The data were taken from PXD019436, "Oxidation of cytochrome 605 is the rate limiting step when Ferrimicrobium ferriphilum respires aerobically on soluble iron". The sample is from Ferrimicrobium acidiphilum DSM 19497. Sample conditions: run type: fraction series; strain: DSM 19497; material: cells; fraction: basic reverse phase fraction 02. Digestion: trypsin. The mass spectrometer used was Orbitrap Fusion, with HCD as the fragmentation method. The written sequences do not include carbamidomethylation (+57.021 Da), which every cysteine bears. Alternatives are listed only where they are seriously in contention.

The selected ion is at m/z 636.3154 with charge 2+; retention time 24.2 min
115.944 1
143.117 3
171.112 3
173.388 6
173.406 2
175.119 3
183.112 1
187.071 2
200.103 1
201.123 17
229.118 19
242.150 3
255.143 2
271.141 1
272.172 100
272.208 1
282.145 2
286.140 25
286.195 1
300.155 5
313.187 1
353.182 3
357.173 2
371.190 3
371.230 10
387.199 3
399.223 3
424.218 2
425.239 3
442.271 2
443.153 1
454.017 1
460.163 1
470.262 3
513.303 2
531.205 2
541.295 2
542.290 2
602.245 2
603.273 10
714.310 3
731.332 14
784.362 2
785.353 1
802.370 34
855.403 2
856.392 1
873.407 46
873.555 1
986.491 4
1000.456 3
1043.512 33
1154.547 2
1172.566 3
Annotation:
| m/z | ion |
|---|---|
| 175.119 | y1 |
| 272.172 | y2 |
| 387.199 | y3 |
| 603.273 | y5 |
| 731.332 | y6 |
| 802.370 | y7 |
| 873.407 | y8 |
| 986.491 | y9 |
| 1043.512 | y10 |
| 229.118 | b2 |
| 286.140 | b3 |
| 399.223 | b4 |
| 470.262 | b5 |
| 541.295 | b6 |
| 1000.456 | b10 |
| 255.143 | y2-17 |
| 714.310 | y6-17 |
| 784.362 | y7-18 |
| 855.403 | y8-18 |
| 1154.547 | y11-18 |
| 201.123 | a2 |
| 371.230 | a4 |
| 513.303 | a6 |
| 143.117 | internal GL-28 |
| 171.112 | internal GL |
| 187.071 | internal EG |
| 200.103 | internal AQ |
| 242.150 | internal GLA |
| 271.141 | internal AAQ |
| 282.145 | internal EGL-18 |
| 300.155 | internal EGL |
| 313.187 | internal GLAA |
| 371.190 | internal EGLA |
Match: VEGLAAQTDDPR (very high, 99%)
Mods: none
Molecular formula: C52H86N16O21
Calculated mass: 1270.6153 Da
Mass error: +0.7 ppm
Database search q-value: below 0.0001
Source protein: Pyruvate, phosphate dikinase (ppdK, A0A0D8FS54)
Position in protein: 118-129
Taxon: Ferrimicrobium acidiphilum
Precursor neutral mass: 1270.616 Da